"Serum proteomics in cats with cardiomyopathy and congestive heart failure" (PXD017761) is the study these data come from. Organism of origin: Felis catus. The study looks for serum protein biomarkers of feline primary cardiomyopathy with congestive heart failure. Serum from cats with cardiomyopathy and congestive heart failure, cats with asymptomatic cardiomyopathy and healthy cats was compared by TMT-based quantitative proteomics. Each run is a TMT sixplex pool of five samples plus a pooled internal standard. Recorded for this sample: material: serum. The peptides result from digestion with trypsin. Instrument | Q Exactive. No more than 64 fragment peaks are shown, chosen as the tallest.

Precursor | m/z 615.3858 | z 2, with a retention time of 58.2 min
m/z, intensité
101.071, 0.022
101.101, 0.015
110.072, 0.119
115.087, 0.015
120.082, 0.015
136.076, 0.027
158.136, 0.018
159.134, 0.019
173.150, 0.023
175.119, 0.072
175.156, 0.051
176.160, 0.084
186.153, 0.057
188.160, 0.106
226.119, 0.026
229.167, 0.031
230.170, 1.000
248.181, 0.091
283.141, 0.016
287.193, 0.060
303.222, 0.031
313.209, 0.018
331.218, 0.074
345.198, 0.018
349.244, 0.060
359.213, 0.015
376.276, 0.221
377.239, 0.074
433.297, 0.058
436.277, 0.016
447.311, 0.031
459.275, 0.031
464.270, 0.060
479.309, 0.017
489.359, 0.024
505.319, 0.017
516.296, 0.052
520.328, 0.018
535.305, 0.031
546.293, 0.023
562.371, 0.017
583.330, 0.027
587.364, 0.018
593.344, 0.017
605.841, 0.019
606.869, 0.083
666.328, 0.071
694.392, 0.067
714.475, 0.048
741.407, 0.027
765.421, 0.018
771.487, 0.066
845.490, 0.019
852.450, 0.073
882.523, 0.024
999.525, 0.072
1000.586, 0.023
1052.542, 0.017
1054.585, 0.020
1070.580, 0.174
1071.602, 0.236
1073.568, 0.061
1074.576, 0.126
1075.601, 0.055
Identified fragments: 101.07 [imm(Q)]; 230.17 [tag ion]; 303.22 [a1]; 331.22 [b1]; 376.28 [y1]; 459.28 [b2]; 489.36 [y2]; 516.30 [b3]; 606.87 [precursor-NH3++]; 714.48 [y4]; 741.41 [b5]; 771.49 [y5]; 882.52 [y6-NH3]
Plausible peptides:
1. [+229.1629]-TQGPQLK[+229.1629] | strong, 95%
Molecular formula: C49[13C]8H98N12[15N]2O15 | Error: +2.1 ppm | Intensity explained: 41% | Source protein: Vitamin D-binding protein (GC, A0ABI7XRM3) | Protein's organism: Felis catus | Specificity: one end was not made by the enzyme | Order not shown by the fragments: P4-Q5